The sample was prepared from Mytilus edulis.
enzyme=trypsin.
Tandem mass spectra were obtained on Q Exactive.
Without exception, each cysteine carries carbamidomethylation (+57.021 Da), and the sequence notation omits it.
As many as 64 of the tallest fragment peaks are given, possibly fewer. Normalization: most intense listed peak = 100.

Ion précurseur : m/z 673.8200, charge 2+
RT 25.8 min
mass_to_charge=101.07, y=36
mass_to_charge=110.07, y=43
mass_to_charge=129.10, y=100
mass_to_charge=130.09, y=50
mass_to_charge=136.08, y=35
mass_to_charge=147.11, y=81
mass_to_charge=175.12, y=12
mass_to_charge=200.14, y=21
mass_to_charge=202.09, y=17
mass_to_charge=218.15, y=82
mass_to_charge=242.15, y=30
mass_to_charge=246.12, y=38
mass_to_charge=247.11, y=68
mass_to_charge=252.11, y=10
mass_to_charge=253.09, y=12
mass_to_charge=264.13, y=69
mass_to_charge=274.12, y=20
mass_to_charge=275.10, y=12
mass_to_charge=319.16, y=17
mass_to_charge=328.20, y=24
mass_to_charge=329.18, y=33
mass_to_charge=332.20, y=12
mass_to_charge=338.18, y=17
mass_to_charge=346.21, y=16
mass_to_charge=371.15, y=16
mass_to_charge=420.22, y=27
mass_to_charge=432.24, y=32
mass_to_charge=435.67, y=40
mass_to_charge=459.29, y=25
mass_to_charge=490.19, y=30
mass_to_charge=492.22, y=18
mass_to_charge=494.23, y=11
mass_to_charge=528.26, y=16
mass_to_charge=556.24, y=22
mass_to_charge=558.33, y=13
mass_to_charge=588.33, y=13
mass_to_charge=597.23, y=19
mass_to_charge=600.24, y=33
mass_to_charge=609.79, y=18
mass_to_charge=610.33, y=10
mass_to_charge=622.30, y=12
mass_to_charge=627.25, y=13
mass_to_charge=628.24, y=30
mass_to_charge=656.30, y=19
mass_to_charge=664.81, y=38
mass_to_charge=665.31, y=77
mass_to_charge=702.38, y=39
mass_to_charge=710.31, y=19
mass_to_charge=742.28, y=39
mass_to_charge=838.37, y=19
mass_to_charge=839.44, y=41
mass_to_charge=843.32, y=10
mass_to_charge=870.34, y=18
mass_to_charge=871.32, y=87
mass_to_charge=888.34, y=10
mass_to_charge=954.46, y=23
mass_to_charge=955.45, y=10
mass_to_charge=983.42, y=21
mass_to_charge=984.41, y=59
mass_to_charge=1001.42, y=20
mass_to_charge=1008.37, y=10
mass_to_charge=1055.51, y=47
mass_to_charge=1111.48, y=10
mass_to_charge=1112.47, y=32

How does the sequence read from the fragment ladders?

Precursor m/z 673.8200 at 2+ works out to 1345.625 Da neutral mass.

Here is the y series, read from the C-terminus and starting from water plus a proton (19.018):
y1 147.11: +128.09 = K
y2 218.15: +71.04 = A
y3 346.21: +128.06 = Q
y4 459.29: +113.08 = L/I
y5 588.33: +129.04 = E
y6 702.38: +114.05 = N
y7 839.44: +137.06 = H
y8 954.46: +115.02 = D
y9 1055.51: +101.05 = T
Remainder from the last y ion to MH+: 291.12 = a gap that could be Q + Y

Here is the b series, read from the N-terminus and starting from a proton (1.007):
b 888.34: +887.33 = residues not identified by this step
b 1001.42: +113.08 = L/I
From the last b ion to the whole peptide (MH+ - H2O): 327.20 = residues not identified by this step

Result: <291.12>TDHNELQAK, incomplete where a mass is shown. Each L may be isoleucine.

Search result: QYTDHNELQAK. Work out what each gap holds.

291.12 Da is QY, whose residues add up to 291.122.
The peptide's calculated mass is 1345.626 Da.

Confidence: 99%
Peak labels: 101.07 -> a1 | 110.07 -> Imm-H | 129.10 -> y1-H2O | 130.09 -> y1-NH3 | 136.08 -> Imm-Y | 147.11 -> y1 | 200.14 -> y2-H2O | 218.15 -> y2 | 242.15 -> internal LQ | 252.11 -> internal HN | 253.09 -> internal DH | 264.13 -> a2 | 274.12 -> b2-H2O | 275.10 -> b2-NH3 | 328.20 -> y3-H2O | 329.18 -> y3-NH3 | 346.21 -> y3 | 371.15 -> b6-H2O++ | 420.22 -> y7++ | 435.67 -> b7-H2O++ | 459.29 -> y4 | 490.19 -> b4-H2O | 492.22 -> b8-H2O++ | 494.23 -> internal HNEL | 528.26 -> y9++ | 556.24 -> b9-H2O++ | 588.33 -> y5 | 609.79 -> y10++ | 627.25 -> b5-H2O | 628.24 -> b5-NH3 | 664.81 -> precursor-H2O++ | 665.31 -> precursor-NH3++ | 702.38 -> y6 | 742.28 -> b6-NH3 | 839.44 -> y7 | 870.34 -> b7-H2O | 871.32 -> b7-NH3 | 888.34 -> b7 | 954.46 -> y8 | 983.42 -> b8-H2O | 984.41 -> b8-NH3 | 1001.42 -> b8 | 1055.51 -> y9 | 1111.48 -> b9-H2O | 1112.47 -> b9-NH3